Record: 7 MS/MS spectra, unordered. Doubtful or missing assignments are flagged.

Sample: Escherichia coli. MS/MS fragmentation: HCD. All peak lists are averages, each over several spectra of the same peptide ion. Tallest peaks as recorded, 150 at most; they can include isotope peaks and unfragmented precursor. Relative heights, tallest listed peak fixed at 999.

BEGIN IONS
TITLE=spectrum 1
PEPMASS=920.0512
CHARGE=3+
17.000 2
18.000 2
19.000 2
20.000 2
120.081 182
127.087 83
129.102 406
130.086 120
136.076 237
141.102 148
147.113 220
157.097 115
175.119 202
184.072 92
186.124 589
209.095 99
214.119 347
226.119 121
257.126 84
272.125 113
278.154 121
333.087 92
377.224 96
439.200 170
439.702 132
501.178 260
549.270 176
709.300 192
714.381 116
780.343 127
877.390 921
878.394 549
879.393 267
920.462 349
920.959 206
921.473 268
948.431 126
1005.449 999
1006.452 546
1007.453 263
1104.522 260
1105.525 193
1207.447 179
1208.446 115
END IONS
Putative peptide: NVGSFDNNDEN(deam)VGSGM(ox)VGAPAC(cam)GDVMK
Conf.: less likely
Alternative assignments: NVGSFDNN(deam)DENVGSGM(ox)VGAPAC(cam)GDVMK (less likely); NVGSFDN(deam)NDENVGSGM(ox)VGAPAC(cam)GDVMK (less likely); N(deam)VGSFDNNDENVGSGM(ox)VGAPAC(cam)GDVMK (less likely)
Labelled peaks for the first candidate: 120.081 imm(F), 129.102 y1-H2O, 130.086 y1-NH3, 147.113 y1, 157.097 int. VG, 186.124 a2, 214.119 b2, 226.119 int. GAP, 272.125 int. N(deam)VG, 278.154 y2, 333.087 int. C(cam)GD, 377.224 y3, 439.200 y8(2+), 439.702 y8(2+) isotope, 501.178 int. PAC(cam)GD, 549.270 y5, 709.300 y6, 780.343 y7, 877.390 y8, 878.394 y8 isotope, 879.393 y8 2nd isotope, 948.431 y9, 1005.449 y10, 1006.452 y10 isotope, 1007.453 y10 2nd isotope, 1104.522 y11, 1105.525 y11 isotope, 1207.447 b11, 1208.446 b11 isotope

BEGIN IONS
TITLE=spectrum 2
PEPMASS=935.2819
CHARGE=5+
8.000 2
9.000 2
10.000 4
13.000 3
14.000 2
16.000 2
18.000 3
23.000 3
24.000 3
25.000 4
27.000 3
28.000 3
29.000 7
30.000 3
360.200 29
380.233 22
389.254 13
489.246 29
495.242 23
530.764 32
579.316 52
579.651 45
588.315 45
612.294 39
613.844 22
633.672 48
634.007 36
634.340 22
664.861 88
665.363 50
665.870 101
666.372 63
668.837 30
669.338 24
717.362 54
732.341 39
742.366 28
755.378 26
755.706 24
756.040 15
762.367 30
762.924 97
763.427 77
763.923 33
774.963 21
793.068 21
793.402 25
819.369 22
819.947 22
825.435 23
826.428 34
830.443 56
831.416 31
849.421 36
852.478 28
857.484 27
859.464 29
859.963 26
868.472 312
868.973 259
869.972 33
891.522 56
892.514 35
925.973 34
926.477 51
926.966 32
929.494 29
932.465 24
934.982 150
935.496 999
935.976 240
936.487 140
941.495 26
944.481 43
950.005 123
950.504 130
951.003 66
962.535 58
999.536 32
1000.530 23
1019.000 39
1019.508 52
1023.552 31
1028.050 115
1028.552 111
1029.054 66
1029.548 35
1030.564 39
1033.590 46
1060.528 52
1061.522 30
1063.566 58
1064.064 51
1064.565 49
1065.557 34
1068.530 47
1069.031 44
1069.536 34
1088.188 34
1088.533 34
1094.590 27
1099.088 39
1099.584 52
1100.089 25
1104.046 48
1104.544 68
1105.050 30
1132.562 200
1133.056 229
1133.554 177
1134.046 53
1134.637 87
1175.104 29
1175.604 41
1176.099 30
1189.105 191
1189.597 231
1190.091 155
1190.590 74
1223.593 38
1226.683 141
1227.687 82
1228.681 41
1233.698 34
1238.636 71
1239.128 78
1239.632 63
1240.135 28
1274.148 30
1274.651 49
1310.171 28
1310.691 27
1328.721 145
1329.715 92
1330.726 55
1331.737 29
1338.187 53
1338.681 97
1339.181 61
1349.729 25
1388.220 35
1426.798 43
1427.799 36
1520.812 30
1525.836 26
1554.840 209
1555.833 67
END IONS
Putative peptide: M(ox)REIADSIGAYLFVDMAHVAGLVAAGVYPNPVPHAHVVTTTTHK
Conf.: almost certain
Alternative assignments: none found
Labelled peaks: 360.200 int. VYP, 495.242 b9(2+), 530.764 b10(2+), 579.316 y16(3+), 579.651 y16(3+) isotope, 612.294 b11(2+), 633.672 y17(3+), 634.007 y17(3+) isotope, 634.340 y17(3+) 2nd isotope, 664.861 y12(2+), 665.363 y12(2+) isotope, 668.837 b12(2+), 669.338 b12(2+) isotope, 732.341 b6, 742.366 b13(2+), 755.378 b21(3+), 755.706 b21(3+) isotope, 756.040 b21(3+) 2nd isotope, 762.924 y14(2+), 763.427 y14(2+) isotope, 763.923 y14(2+) 2nd isotope, 793.068 b22(3+), 793.402 b22(3+) isotope, 819.369 b7, 819.947 y15(2+), 849.421 b15(2+), 859.464 y16-H2O(2+), 859.963 y16-H2O(2+) isotope, 868.472 y16(2+), 868.973 y16(2+) isotope, 932.465 b8, 941.495 y17-NH3(2+), 950.005 y17(2+), 950.504 y17(2+) isotope, 951.003 y17(2+) 2nd isotope, 999.536 y18(2+), 1019.000 b18(2+), 1019.508 b18(2+) isotope, 1023.552 y9, 1028.050 y19(2+), 1028.552 y19(2+) isotope, 1029.054 y19(2+) 2nd isotope, 1029.548 y19(2+) 3rd isotope, 1060.528 b10, 1061.522 b10 isotope, 1063.566 y20(2+), 1064.064 y20(2+) isotope, 1064.565 y20(2+) 2nd isotope, 1068.530 b19(2+), 1069.031 b19(2+) isotope, 1069.536 b19(2+) 2nd isotope, 1094.590 y10, 1099.088 y21(2+), 1099.584 y21(2+) isotope, 1100.089 y21(2+) 2nd isotope, 1104.046 b20(2+), 1104.544 b20(2+) isotope, 1105.050 b20(2+) 2nd isotope, 1132.562 b21(2+), 1133.056 b21(2+) isotope, 1133.554 b21(2+) 2nd isotope, 1134.046 b21(2+) 3rd isotope, 1189.105 b22(2+), 1189.597 b22(2+) isotope, 1190.091 b22(2+) 2nd isotope, 1190.590 b22(2+) 3rd isotope, 1223.593 b11, 1238.636 b23(2+), 1239.128 b23(2+) isotope, 1239.632 b23(2+) 2nd isotope, 1240.135 b23(2+) 3rd isotope, 1274.148 b24(2+), 1274.651 b24(2+) isotope, 1310.691 y12-H2O, 1328.721 y12, 1329.715 y12 isotope, 1330.726 y12 2nd isotope, 1331.737 y12 3rd isotope, 1338.187 b26(2+), 1338.681 b26(2+) isotope, 1339.181 b26(2+) 2nd isotope

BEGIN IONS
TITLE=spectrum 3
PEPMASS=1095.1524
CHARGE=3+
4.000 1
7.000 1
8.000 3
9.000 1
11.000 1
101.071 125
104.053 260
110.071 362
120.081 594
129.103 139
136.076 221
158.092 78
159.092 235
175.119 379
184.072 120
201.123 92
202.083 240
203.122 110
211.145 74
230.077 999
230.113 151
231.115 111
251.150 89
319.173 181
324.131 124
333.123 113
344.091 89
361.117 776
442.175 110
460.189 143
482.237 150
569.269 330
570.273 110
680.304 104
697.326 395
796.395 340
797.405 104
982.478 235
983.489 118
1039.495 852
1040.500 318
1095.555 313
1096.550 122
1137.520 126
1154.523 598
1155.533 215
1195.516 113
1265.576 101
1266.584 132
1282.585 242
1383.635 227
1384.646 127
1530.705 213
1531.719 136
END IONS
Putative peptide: NDMVEYFGEHLDGFVFTQN(deam)GWVQSYGSR
Conf.: almost certain
Alternative assignments: none found
Labelled peaks: 101.071 imm(Q), 104.053 imm(M), 110.071 imm(H), 120.081 imm(F), 136.076 imm(Y), 158.092 y1-NH3, 159.092 imm(W), 175.119 y1, 202.083 a2, 203.122 int. MV-CO, 230.077 b2, 230.113 int. TQ, 231.115 int. MV, 251.150 int. HL, 319.173 y3, 324.131 int. GEH, 333.123 a3, 344.091 b3-NH3, 361.117 b3, 442.175 b4-H2O, 460.189 b4, 482.237 y4, 569.269 y5, 570.273 y5 isotope, 680.304 y6-NH3, 697.326 y6, 796.395 y7, 797.405 y7 isotope, 982.478 y8, 983.489 y8 isotope, 1039.495 y9, 1040.500 y9 isotope, 1154.523 y10, 1155.533 y10 isotope, 1266.584 y22(2+), 1282.585 y11, 1383.635 y12, 1384.646 y12 isotope, 1530.705 y13, 1531.719 y13 isotope

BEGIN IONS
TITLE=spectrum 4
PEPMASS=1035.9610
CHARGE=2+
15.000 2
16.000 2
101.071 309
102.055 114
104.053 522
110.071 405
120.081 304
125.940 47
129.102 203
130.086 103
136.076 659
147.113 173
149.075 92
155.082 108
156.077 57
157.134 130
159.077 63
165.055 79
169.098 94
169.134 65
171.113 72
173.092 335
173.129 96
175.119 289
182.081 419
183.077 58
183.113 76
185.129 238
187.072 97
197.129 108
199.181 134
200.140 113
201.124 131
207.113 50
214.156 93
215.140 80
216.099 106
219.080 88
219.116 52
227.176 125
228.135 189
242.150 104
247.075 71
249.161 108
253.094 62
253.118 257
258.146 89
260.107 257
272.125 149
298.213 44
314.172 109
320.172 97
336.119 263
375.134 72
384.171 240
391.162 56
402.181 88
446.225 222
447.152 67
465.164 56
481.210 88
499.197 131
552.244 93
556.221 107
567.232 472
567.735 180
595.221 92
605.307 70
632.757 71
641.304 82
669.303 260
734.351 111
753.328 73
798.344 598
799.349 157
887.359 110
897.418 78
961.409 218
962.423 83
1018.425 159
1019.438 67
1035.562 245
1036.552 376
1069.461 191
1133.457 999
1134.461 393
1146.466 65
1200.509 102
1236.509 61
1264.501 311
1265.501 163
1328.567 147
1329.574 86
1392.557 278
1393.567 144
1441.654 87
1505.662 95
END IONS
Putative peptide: M(ox)VHN(deam)GIEYGDMQLIAEAY
Conf.: almost certain
Alternative assignments: none found
Labelled peaks: 101.071 imm(Q), 102.055 imm(E), 104.053 imm(M), 110.071 imm(H), 136.076 imm(Y), 157.134 int. IA-CO, 171.113 int. GI, 182.081 y1, 183.113 b2-CH4SO, 185.129 int. IA, 199.181 int. LI-CO, 214.156 int. QL-CO, 219.080 int. DM-CO, 219.116 a2, 227.176 int. LI, 242.150 int. QL, 247.075 int. DM, 253.094 int. HN(deam), 253.118 y2, 260.107 int. MQ, 272.125 int. AEA, 298.213 int. LIA, 314.172 int. IAE, 320.172 b3-CH4SO, 336.119 int. YGD, 375.134 int. DMQ, 384.171 b3, 465.164 int. EYGD, 499.197 b4, 556.221 b5, 567.232 b10(2+), 567.735 b10(2+) isotope, 605.307 b6-CH4SO, 632.757 b11(2+), 641.304 a6, 669.303 b6, 734.351 b7-CH4SO, 753.328 b13(2+), 798.344 b7, 799.349 b7 isotope, 897.418 b8-CH4SO, 961.409 b8, 962.423 b8 isotope, 1018.425 b9, 1019.438 b9 isotope, 1069.461 b10-CH4SO, 1133.457 b10, 1134.461 b10 isotope, 1200.509 b11-CH4SO, 1236.509 a11, 1264.501 b11, 1265.501 b11 isotope, 1328.567 b12-CH4SO, 1329.574 b12-CH4SO isotope, 1392.557 b12, 1393.567 b12 isotope, 1441.654 b13-CH4SO

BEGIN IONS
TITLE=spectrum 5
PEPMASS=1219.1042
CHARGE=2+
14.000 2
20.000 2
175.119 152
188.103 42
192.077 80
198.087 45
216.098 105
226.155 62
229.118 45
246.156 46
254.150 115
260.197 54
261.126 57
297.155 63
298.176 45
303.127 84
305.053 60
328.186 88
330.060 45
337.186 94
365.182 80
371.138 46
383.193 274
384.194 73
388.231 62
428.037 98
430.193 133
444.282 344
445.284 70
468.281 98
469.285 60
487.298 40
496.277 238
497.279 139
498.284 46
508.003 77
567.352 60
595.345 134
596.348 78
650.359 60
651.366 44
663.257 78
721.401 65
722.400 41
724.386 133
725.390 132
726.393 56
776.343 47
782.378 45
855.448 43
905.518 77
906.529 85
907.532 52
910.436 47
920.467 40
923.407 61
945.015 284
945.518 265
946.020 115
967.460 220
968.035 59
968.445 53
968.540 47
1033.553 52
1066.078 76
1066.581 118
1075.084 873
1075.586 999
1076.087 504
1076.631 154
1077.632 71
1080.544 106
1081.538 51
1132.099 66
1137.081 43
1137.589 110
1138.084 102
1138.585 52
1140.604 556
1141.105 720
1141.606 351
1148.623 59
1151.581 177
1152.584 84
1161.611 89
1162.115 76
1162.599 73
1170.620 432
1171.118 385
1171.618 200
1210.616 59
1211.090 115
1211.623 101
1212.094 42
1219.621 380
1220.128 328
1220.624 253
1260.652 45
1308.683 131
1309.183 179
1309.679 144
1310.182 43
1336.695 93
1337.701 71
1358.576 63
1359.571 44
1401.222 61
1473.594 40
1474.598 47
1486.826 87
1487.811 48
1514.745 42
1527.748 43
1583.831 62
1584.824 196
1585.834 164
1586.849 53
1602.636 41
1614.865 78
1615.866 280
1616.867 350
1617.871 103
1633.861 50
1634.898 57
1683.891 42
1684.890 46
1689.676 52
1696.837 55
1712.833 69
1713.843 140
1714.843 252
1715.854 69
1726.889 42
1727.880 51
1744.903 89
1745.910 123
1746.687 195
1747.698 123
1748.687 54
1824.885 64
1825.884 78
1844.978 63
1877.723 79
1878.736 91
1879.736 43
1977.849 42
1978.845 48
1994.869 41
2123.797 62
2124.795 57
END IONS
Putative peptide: PGVELVEPTSGN(deam)T(ph)GIALAYVAAAR
Conf.: about even
Alternative assignments: PGVELVEPTS(ph)GN(deam)TGIALAYVAAAR (less likely); PGVELVEPT(ph)SGN(deam)TGIALAYVAAAR (less likely)
Labelled peaks for the first candidate: 175.119 y1, 226.155 a3, 246.156 y2, 254.150 b3, 365.182 b4-H2O, 383.193 b4, 384.194 b4 isotope, 388.231 y4, 468.281 a5, 469.285 a5 isotope, 487.298 y5, 496.277 b5, 497.279 b5 isotope, 498.284 b5 2nd isotope, 567.352 a6, 595.345 b6, 596.348 b6 isotope, 650.359 y6, 651.366 y6 isotope, 721.401 y7, 722.400 y7 isotope, 724.386 b7, 905.518 y9, 906.529 y9 isotope, 907.532 y9 2nd isotope, 1744.903 y18-H3PO4, 1745.910 y18-H3PO4 isotope

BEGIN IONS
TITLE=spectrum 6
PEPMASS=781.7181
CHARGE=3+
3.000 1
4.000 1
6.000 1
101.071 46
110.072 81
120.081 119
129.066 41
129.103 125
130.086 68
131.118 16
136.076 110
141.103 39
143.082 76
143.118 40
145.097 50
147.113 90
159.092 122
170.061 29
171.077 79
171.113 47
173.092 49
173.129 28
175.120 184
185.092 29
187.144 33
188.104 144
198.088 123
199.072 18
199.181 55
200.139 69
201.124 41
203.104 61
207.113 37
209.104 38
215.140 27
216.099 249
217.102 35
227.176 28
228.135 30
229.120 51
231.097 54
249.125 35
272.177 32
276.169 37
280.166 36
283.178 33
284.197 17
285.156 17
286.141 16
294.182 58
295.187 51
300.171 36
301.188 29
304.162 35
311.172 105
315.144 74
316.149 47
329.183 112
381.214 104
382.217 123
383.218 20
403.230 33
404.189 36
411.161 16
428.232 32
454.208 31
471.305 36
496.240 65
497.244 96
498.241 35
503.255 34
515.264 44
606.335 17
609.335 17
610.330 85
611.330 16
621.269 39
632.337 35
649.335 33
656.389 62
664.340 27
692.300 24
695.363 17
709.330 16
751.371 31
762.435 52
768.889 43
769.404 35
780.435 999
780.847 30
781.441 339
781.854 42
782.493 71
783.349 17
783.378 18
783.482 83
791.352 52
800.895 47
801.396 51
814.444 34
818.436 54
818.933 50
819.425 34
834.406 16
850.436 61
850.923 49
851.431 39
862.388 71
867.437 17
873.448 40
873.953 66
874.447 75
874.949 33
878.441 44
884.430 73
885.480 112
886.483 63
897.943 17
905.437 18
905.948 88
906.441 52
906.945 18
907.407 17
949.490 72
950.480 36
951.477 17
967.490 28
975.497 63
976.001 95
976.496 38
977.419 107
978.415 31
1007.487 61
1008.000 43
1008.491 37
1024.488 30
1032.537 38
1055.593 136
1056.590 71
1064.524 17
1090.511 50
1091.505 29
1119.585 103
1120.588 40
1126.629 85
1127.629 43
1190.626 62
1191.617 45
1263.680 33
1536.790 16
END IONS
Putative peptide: NTLWQ(deam)VGTDHAGIATQM(ox)VVER
Conf.: almost certain
Alternative assignments: none found
Labelled peaks: 101.071 imm(Q), 110.072 imm(H), 159.092 imm(W), 175.120 y1, 188.104 a2, 198.088 b2-H2O, 199.072 b2-NH3, 216.099 b2, 217.102 b2 isotope, 286.141 int. Q(deam)VG, 301.188 a3, 304.162 y2, 311.172 b3-H2O, 329.183 b3, 403.230 y3, 411.161 int. GTDH, 498.241 b4-NH3, 515.264 b4, 632.337 y12-CH4SO(2+), 649.335 y5, 664.340 y12(2+), 768.889 y15-CH4SO(2+), 769.404 y15-CH4SO(2+) isotope, 783.378 b7-NH3, 800.895 y15(2+), 801.396 y15(2+) isotope, 814.444 y7-CH4SO, 818.436 y16-CH4SO(2+), 818.933 y16-CH4SO(2+) isotope, 819.425 y16-CH4SO(2+) 2nd isotope, 850.436 y16(2+), 878.441 y7, 884.430 b8-NH3, 885.480 y8-CH4SO, 886.483 y8-CH4SO isotope, 905.948 y17-H2O(2+), 906.441 y17-H2O(2+) isotope, 906.945 y17-H2O(2+) 2nd isotope, 949.490 y8, 950.480 y8 isotope, 951.477 y8 2nd isotope, 1032.537 y19-CH4SO(2+), 1055.593 y10-CH4SO, 1056.590 y10-CH4SO isotope, 1064.524 y19(2+), 1119.585 y10, 1120.588 y10 isotope, 1126.629 y11-CH4SO, 1127.629 y11-CH4SO isotope, 1190.626 y11, 1191.617 y11 isotope, 1263.680 y12-CH4SO, 1536.790 y15-CH4SO

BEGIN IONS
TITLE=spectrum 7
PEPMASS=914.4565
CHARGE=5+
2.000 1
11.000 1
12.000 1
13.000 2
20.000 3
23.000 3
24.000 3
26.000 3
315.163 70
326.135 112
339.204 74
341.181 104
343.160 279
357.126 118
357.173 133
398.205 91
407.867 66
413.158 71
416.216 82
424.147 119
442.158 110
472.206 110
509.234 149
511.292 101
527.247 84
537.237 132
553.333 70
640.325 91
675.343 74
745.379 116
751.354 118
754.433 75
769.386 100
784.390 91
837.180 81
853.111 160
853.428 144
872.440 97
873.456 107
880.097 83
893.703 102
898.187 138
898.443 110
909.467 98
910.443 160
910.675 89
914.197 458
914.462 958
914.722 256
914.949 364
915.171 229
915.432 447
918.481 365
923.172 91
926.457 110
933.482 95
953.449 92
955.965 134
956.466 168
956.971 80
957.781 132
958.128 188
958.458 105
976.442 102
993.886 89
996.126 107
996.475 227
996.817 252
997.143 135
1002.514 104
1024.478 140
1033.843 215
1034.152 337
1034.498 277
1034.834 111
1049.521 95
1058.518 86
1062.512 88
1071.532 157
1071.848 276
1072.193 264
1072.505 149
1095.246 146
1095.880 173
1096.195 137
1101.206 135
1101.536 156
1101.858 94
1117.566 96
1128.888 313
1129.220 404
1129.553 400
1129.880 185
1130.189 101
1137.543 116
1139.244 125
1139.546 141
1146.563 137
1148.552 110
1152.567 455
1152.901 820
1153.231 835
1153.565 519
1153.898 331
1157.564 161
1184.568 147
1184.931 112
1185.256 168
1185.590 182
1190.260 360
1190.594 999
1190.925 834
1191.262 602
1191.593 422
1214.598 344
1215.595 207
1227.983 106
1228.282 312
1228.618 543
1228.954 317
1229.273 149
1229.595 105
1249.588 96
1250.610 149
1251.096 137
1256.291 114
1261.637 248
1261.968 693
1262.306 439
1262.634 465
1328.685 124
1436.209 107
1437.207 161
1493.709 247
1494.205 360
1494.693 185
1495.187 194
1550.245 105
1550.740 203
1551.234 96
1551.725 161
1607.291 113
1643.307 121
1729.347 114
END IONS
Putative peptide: NVEEGGSLTIIATALIDTGSKMDEVIYEEFKGTGNMELHLSR
Conf.: almost certain
Alternative assignments: none found
Labelled peaks: 315.163 a3, 326.135 b3-NH3, 343.160 b3, 472.206 b4, 675.343 y17(3+), 745.379 y13(2+), 751.354 y19(3+), 754.433 y6, 914.462 parent(5+), 955.965 y16(2+), 956.466 y16(2+) isotope, 956.971 y16(2+) 2nd isotope, 957.781 y25(3+), 958.128 y25(3+) isotope, 958.458 y25(3+) 2nd isotope, 996.126 y26(3+), 996.475 y26(3+) isotope, 996.817 y26(3+) 2nd isotope, 997.143 y26(3+) 3rd isotope, 1033.843 y27(3+), 1071.532 y28(3+), 1095.246 y29(3+), 1117.566 y19-H2O(2+), 1128.888 y30(3+), 1129.220 y30(3+) isotope, 1129.553 y30(3+) 2nd isotope, 1129.880 y30(3+) 3rd isotope, 1139.546 y10-H2O, 1152.567 y31(3+), 1152.901 y31(3+) isotope, 1153.231 y31(3+) 2nd isotope, 1153.565 y31(3+) 3rd isotope, 1157.564 y10, 1190.260 y32(3+), 1190.594 b34(3+), 1190.925 b34(3+) isotope, 1191.262 b34(3+) 2nd isotope, 1191.593 b34(3+) 3rd isotope, 1214.598 y11, 1215.595 y11 isotope, 1227.983 y33(3+), 1249.588 y21(2+), 1261.637 y34(3+), 1261.968 y34(3+) isotope, 1262.306 y34(3+) 2nd isotope, 1262.634 y34(3+) 3rd isotope, 1436.209 y25(2+), 1493.709 y26(2+), 1494.205 y26(2+) isotope, 1494.693 y26(2+) 2nd isotope, 1495.187 y26(2+) 3rd isotope, 1550.245 y27(2+), 1550.740 y27(2+) isotope, 1551.234 y27(2+) 2nd isotope, 1551.725 y27(2+) 3rd isotope